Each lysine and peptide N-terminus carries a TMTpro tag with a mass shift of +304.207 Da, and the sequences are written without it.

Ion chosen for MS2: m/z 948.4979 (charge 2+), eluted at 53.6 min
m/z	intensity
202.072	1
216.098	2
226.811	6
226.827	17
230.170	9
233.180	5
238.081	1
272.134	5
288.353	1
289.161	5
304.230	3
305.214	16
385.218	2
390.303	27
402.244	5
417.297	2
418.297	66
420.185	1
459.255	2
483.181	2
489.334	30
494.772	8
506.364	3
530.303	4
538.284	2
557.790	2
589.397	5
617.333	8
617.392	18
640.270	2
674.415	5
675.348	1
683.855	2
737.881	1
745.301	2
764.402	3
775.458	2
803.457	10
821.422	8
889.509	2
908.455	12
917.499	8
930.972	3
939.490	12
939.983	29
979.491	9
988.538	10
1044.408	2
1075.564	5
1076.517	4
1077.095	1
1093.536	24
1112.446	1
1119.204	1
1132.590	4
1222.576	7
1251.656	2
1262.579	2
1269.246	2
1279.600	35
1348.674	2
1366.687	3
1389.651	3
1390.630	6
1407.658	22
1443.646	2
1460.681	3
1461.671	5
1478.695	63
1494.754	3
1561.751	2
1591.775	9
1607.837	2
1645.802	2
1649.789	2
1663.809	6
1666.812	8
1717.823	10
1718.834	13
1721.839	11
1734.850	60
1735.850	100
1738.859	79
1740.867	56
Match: IAQGENASGFSQINR
Confidence in the match: 99%
Mass error: -0.5 ppm
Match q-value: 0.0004
Stretches of unproven order: N14-R15
Identified fragments: 216.10: internal SQ; 272.13: y2-NH3; 289.16: y2; 305.21: intact tag; 385.22: y3-NH3; 390.30: a1; 402.24: y3; 418.30: b1; 420.19: internal GFSQ; 489.33: b2; 530.30: y4; 589.40: a3; 617.33: y5; 617.39: b3; 674.42: b4; 764.40: y6; 775.46: a5; 803.46: b5; 821.42: y7; 889.51: a6; 908.46: y8; 917.50: b6; 939.49: prec-H2O++; 939.98: prec-NH3++; 979.49: y9; 988.54: b7; 1075.56: b8; 1076.52: y10-NH3; 1093.54: y10; 1132.59: b9; 1222.58: y11; 1262.58: y12-NH3; 1279.60: y12; 1348.67: b11-H2O; 1366.69: b11; 1389.65: y13-H2O; 1390.63: y13-NH3; 1407.66: y13; 1460.68: y14-H2O; 1461.67: y14-NH3; 1478.70: y14; 1494.75: b12; 1607.84: b13

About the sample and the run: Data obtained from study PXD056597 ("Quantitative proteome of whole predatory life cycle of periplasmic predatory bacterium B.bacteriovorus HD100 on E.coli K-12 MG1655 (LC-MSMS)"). The sample material stems from Bdellovibrio bacteriovorus HD100. Recorded for this sample: strain: HD100 and K-12 MG1655; material: cell pellet; genotype: wild type; medium: Ca/HEPES buffer. Protein cleavage by trypsin. Instrument used: Orbitrap Fusion Lumos.